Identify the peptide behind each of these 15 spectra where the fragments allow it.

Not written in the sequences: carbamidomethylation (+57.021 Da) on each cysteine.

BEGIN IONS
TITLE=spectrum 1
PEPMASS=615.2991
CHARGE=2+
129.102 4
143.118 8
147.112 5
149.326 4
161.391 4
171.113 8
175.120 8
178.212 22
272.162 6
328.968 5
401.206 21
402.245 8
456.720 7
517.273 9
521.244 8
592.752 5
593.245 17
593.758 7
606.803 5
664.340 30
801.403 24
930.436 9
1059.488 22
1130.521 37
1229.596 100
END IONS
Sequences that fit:
1. VAEEHFN[Deamidated]NLR | 98%
Elemental formula: C53H80N16O18
Calculated mass: 1228.5837 Da
Cleavages seen: 8 of 9
Residues whose order the peaks leave open: N8-L9
Explained peaks:
143.118 a2
171.113 b2
175.120 y1
272.162 a3
401.206 y6^2
402.245 y3
456.720 y7-H2O^2
517.273 y4
521.244 y8-H2O^2
664.340 y5
801.403 y6
930.436 y7
1059.488 y8
1130.521 y9
1229.596 parent

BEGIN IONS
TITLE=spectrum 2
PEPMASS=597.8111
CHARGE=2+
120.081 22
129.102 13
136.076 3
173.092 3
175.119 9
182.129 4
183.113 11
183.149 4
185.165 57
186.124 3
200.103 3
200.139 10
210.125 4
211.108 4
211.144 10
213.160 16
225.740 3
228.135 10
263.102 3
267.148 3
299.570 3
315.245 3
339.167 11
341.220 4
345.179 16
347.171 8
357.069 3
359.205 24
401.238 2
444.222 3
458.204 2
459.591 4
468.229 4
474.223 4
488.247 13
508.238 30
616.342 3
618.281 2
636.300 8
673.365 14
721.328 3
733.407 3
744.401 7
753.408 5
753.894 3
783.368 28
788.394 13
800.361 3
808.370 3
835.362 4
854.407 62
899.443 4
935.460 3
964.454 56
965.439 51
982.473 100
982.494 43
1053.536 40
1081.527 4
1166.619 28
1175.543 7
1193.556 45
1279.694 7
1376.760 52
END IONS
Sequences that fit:
1. LVQAFQYT[Dehydrated]DK | 45%
2. LVQAFQYTD[Dehydrated]K | 40%
Localization is not certain.
Explained peaks, taking the likeliest candidate:
120.081 F immonium
129.102 y1-H2O
136.076 Y immonium
185.165 a2
200.103 internal-QA
200.139 internal-VQ-CO
213.160 b2
228.135 internal-VQ
341.220 b3
345.179 y3
347.171 internal-QAF
508.238 y4
618.281 y5-H2O
636.300 y5
783.368 y6
854.407 y7
964.454 y8-H2O
965.439 y8-NH3
982.473 y8
1081.527 y9

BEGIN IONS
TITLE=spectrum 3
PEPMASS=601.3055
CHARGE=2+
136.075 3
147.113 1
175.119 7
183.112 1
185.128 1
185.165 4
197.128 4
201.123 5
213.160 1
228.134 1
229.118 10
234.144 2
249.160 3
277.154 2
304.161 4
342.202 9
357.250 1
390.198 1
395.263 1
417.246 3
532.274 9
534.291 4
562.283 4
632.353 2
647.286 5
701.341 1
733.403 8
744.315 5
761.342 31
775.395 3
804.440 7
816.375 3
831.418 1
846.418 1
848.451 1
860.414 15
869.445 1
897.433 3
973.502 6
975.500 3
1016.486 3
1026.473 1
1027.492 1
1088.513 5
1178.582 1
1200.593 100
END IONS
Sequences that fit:
1. LDLVNN[Deamidated]DIER | 70%
2. LDLVN[Deamidated]NDIER | 30%
Localization is not certain.
Explained peaks, taking the likeliest candidate:
175.119 y1
201.123 a2
229.118 b2
304.161 y2
342.202 b3
417.246 y3
532.274 y4
744.315 y6-NH3
761.342 y6
860.414 y7
973.502 y8
1027.492 b9
1088.513 y9

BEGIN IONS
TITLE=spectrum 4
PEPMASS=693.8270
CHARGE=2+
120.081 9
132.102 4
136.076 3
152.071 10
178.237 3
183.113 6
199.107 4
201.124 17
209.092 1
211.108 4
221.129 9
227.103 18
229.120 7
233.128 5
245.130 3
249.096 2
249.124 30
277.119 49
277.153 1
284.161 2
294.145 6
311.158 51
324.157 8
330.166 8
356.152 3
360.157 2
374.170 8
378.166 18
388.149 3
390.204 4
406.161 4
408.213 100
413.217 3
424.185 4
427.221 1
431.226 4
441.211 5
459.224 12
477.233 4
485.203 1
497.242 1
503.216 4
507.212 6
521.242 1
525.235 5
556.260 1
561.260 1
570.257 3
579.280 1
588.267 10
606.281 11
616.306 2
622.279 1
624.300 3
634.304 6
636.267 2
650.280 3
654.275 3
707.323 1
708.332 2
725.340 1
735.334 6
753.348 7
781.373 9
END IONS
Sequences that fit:
1. EVTFEFPEP[Oxidation]YL | 70%
Explained peaks:
120.081 F immonium
132.102 y1
136.076 Y immonium
199.107 internal-PE-CO
201.124 a2
209.092 internal-PE-H2O
211.108 b2-H2O
221.129 internal-TF-CO
227.103 internal-PE
229.120 b2
245.130 internal-FP
249.124 internal-TF
277.119 internal-FE
277.153 y2-H2O
330.166 b3
360.157 internal-TFE-H2O
374.170 internal-EFP
378.166 internal-TFE
388.149 internal-EP[Oxidation]Y-H2O
390.204 y3-H2O
406.161 internal-EP[Oxidation]Y
408.213 y3
424.185 internal-FEF
459.224 b4-H2O
477.233 b4
503.216 internal-EFPE
521.242 internal-FEFP
525.235 internal-TFEF
588.267 b5-H2O
606.281 b5
616.306 y5-H2O
634.304 y5
735.334 b6-H2O
753.348 b6
781.373 y6

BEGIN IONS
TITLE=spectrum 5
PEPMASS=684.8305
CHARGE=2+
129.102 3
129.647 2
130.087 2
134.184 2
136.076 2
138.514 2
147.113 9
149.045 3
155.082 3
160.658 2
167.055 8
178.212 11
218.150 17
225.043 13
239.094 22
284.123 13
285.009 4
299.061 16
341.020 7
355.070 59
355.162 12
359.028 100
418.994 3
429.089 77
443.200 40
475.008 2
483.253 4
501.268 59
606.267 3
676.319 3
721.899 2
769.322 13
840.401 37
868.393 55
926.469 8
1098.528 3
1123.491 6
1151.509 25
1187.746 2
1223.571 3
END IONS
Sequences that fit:
1. NRGN[Deamidated]YYVPGEAK | 90%
2. N[Deamidated]RGNYYVPGEAK | 10%
Localization is not certain.
Elemental formula: C60H89N17O20
Calculated mass: 1367.6470 Da
Cleavages seen: 6 of 11
Residues whose order the peaks leave open: N1-N4, P8-E10
Explained peaks, taking the likeliest candidate:
129.102 y1-H2O
130.087 y1-NH3
136.076 Y immonium
147.113 y1
218.150 y2
284.123 internal-PGE
355.162 internal-PGEA
443.200 b4
483.253 y5-H2O
501.268 y5
606.267 b5
676.319 parent-NH3^2
769.322 b6
840.401 a7
868.393 b7
926.469 y8
1151.509 b10

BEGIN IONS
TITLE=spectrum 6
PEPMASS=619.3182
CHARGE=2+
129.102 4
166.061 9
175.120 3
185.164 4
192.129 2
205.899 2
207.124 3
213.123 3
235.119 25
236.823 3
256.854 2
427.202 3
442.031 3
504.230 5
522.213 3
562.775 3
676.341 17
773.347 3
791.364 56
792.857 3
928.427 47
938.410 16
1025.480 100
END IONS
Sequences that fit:
1. IVPHN[Deamidated]QSTNAR | 98%
Elemental formula: C51H84N18O18
Calculated mass: 1236.6211 Da
Cleavages seen: 6 of 10
Residues whose order the peaks leave open: Q6-A10
Explained peaks:
175.120 y1
185.164 a2
207.124 internal-PH-CO
235.119 internal-PH
562.775 y10^2
676.341 y6
791.364 y7
928.427 y8
1025.480 y9

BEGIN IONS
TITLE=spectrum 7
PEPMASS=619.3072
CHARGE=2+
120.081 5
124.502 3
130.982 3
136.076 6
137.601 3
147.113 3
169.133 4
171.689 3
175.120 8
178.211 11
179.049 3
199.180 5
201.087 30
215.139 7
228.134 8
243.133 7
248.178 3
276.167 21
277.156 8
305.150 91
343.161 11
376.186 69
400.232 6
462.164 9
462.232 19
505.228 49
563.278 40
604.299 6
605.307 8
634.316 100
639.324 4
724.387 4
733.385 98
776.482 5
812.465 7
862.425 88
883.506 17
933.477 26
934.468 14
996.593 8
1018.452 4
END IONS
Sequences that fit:
1. [Formyl]-YLAEVATGETR | 90%
Elemental formula: C53H84N14O20
Calculated mass: 1236.5986 Da
Cleavages seen: 8 of 10
Residues whose order the peaks leave open: Y1-L2, G8-E9
Explained peaks:
136.076 Y immonium
175.120 y1
201.087 internal-AE
276.167 y2
277.156 a2
305.150 b2
376.186 b3
462.232 y4
505.228 b4
563.278 y5
604.299 b5
634.316 y6
733.385 y7
862.425 y8

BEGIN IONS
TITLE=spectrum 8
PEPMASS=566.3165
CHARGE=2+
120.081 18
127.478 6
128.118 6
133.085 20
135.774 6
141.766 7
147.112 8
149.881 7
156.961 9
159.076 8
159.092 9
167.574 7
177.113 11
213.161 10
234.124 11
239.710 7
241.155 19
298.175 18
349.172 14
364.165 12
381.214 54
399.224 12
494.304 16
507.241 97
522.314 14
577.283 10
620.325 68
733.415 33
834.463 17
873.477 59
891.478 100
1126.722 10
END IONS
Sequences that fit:
1. [Formyl]-VIGTLLGTSDK | 90%
Elemental formula: C49H86N12O18
Calculated mass: 1130.6183 Da
Cleavages seen: 7 of 10
Residues whose order the peaks leave open: V1-I2, G7-T8, S9-D10
Explained peaks:
147.112 y1
159.076 internal-GT
213.161 a2
241.155 b2
298.175 b3
349.172 y3
381.214 b4-H2O
399.224 b4
507.241 y5
620.325 y6
733.415 y7
834.463 y8
891.478 y9

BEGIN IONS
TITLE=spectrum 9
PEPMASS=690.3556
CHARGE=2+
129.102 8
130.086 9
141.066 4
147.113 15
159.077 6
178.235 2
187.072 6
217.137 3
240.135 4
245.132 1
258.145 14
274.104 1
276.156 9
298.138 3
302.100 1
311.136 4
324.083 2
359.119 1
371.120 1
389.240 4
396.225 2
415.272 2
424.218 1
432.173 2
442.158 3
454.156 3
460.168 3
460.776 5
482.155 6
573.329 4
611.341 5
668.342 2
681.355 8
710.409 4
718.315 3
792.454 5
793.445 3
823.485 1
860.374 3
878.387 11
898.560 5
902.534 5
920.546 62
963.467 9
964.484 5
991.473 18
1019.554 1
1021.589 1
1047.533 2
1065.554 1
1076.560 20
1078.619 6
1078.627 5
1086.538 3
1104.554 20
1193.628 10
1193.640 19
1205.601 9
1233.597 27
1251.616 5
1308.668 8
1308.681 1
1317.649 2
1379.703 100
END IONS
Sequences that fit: unknown

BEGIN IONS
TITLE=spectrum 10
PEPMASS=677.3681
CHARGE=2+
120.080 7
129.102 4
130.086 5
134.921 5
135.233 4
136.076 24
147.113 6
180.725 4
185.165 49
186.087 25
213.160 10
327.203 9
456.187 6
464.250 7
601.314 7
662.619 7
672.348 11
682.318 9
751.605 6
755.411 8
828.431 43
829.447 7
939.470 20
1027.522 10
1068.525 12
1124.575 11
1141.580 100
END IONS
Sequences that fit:
1. LVNAQGVAHW[Dioxidation]VK | 90%
Elemental formula: C61H96N18O17
Calculated mass: 1352.7201 Da
Cleavages seen: 7 of 11
Residues whose order the peaks leave open: L1-V2, A4-Q5, G6-V7, W10-V11
Explained peaks:
129.102 y1-H2O
130.086 y1-NH3
147.113 y1
185.165 a2
186.087 internal-NA
213.160 b2
327.203 b3
464.250 y3
601.314 y4
672.348 y5
828.431 y7
939.470 y8-NH3
1027.522 y9
1141.580 y10

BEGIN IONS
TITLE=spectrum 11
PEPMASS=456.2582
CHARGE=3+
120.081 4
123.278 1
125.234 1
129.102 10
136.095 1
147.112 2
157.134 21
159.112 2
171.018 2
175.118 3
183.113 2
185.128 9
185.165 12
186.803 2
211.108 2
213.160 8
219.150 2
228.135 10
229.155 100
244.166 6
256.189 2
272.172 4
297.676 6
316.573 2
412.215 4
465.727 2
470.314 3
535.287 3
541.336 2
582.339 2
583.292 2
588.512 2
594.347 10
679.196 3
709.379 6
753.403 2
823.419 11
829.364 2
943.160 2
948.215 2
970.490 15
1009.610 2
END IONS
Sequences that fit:
1. AILVFNN[Deamidated]HGKPR | 95%
Elemental formula: C62H99N19O16
Calculated mass: 1365.7517 Da
Cleavages seen: 8 of 11
Residues whose order the peaks leave open: A1-I2, H8-K10
Explained peaks:
120.081 F immonium
157.134 a2
175.118 y1
185.128 b2
272.172 y2
297.676 y5^2
412.215 y7^2
535.287 y9^2
594.347 y5
709.379 y6
823.419 y7
970.490 y8

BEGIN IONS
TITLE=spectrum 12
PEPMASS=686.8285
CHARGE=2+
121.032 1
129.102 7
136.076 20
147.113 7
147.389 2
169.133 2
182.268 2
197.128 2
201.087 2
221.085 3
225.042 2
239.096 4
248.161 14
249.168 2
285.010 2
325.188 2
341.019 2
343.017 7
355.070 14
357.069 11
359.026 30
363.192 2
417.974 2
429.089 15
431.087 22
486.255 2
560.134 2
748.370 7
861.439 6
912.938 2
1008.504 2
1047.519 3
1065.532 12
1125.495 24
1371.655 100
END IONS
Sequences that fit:
1. SGYGFINRN[Deamidated]DTK | 65%
2. SGYGFIN[Deamidated]RNDTK | 30%
Localization is not certain.
Explained peaks, taking the likeliest candidate:
129.102 y1-H2O
136.076 Y immonium
147.113 y1
248.161 y2
363.192 y3
748.370 y6
861.439 y7
1008.504 y8
1047.519 y9-H2O
1065.532 y9
1125.495 b10

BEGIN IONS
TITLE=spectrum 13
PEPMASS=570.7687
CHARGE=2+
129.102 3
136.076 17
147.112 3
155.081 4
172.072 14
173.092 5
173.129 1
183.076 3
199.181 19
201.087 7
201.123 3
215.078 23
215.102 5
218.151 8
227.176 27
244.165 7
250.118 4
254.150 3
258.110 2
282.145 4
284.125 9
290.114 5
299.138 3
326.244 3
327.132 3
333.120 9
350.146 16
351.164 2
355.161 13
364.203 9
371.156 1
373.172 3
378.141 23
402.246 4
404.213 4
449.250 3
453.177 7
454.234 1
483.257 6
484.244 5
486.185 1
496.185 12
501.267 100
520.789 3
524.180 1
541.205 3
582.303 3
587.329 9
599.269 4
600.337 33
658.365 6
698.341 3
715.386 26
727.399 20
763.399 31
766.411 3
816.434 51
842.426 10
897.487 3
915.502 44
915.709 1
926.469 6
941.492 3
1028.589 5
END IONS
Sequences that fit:
1. [Carbamyl]-GNYYVPGEAK | 85%
Elemental formula: C51H73N13O17
Calculated mass: 1139.5247 Da
Cleavages seen: 7 of 9
Residues whose order the peaks leave open: G1-N2, G7-E8
Explained peaks:
129.102 y1-H2O
136.076 Y immonium
147.112 y1
155.081 internal-PG
173.092 internal-EA-CO
183.076 internal-EA-H2O
201.087 internal-EA
201.123 y2-NH3
215.078 b2
218.151 y2
254.150 internal-VPG
258.110 internal-GEA
284.125 internal-PGE
299.138 internal-YY-CO
327.132 internal-YY
350.146 a3
355.161 internal-PGEA
378.141 b3
404.213 y4
483.257 y5-H2O
484.244 y5-NH3
501.267 y5
524.180 b4-NH3
541.205 b4
600.337 y6
763.399 y7
926.469 y8

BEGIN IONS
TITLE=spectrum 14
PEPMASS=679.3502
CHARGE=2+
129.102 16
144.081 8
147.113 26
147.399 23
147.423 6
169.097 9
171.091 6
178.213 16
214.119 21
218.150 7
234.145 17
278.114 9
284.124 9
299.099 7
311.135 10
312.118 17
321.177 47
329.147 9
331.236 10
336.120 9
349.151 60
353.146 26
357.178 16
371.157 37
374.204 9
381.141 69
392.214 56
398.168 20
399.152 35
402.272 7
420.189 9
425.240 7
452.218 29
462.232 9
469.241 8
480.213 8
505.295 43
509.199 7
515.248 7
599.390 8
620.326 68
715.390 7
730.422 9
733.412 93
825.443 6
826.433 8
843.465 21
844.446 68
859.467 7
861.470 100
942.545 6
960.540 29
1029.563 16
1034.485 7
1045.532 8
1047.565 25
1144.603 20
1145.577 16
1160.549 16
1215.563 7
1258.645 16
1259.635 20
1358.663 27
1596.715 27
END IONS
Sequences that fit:
1. VNDS[Dehydrated]VQLDIASSK | 80%
2. VND[Dehydrated]SVQLDIASSK | 10%
Localization is not certain.
Explained peaks, taking the likeliest candidate:
129.102 y1-H2O
147.113 y1
169.097 internal-S[Dehydrated]V
214.119 b2
234.145 y2
284.124 internal-DS[Dehydrated]V
299.099 internal-NDS[Dehydrated]
311.135 b3-H2O
312.118 b3-NH3
321.177 y3
329.147 b3
357.178 internal-QLD
374.204 y4-H2O
381.141 b4-NH3
392.214 y4
398.168 b4
480.213 b5-NH3
505.295 y5
620.326 y6
733.412 y7
843.465 y8-H2O
844.446 y8-NH3
861.470 y8
960.540 y9
1029.563 y10
1258.645 y12

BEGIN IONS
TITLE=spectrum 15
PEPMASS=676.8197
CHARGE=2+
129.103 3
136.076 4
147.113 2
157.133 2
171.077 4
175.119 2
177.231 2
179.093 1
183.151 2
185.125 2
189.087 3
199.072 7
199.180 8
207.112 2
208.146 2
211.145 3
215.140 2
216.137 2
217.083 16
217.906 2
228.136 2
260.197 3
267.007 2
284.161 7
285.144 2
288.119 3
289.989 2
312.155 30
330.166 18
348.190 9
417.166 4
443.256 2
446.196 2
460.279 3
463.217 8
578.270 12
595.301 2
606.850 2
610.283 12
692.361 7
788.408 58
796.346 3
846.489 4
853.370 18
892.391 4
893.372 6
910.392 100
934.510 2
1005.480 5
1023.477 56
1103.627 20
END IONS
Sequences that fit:
1. N[Deamidated]TILGGGEFDNSK | 98%
Elemental formula: C57H89N15O23
Calculated mass: 1351.6256 Da
Cleavages seen: 9 of 12
Residues whose order the peaks leave open: N1-T2, G7-E8, N11-S12
Explained peaks:
129.103 y1-H2O
147.113 y1
189.087 a2
199.072 b2-H2O
215.140 internal-TI
216.137 y2-H2O
217.083 b2
228.136 internal-LGG
312.155 b3-H2O
330.166 b3
348.190 y3
443.256 b4
446.196 y4-NH3
463.217 y4
610.283 y5
796.346 y7
853.370 y8
892.391 y9-H2O
893.372 y9-NH3
910.392 y9
1005.480 y10-H2O
1023.477 y10

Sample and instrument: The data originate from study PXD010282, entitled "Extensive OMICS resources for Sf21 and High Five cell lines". Species in the dataset: Spodoptera frugiperda and Trichoplusia ni. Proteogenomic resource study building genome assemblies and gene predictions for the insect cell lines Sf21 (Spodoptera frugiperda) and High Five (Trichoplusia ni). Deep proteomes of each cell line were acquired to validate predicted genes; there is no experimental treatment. The protein sample was treated with trypsin for digestion. Fragment peaks have been charge-reduced to 1+ wherever their charge could be determined.